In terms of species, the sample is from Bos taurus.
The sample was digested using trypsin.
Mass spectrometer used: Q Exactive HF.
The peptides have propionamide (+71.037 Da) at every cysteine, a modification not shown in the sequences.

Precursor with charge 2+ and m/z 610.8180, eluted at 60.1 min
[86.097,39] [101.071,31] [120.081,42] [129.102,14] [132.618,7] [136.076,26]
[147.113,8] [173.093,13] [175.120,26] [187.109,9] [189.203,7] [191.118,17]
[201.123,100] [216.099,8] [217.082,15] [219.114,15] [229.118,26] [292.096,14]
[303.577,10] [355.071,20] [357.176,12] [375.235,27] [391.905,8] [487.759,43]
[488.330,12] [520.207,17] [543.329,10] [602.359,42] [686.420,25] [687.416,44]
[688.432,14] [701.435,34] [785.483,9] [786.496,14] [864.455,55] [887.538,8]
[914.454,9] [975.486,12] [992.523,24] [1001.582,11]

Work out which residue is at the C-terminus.
The residue is arginine (R).

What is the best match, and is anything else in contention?
DLQM[Dioxidation]VNISLR, 90%

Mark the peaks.
- a2, 201.123
- y7, 864.455
- y8-H2O^2, 487.759
- y5, 602.359
- imm L/I, 86.097
- y6, 701.435
- imm Q, 101.071
- y3, 375.235
- b2, 229.118
- y1, 175.120
- y8, 992.523
- b4, 520.207
- int QM[Dioxidation], 292.096
- b3, 357.176
- y8-NH3, 975.486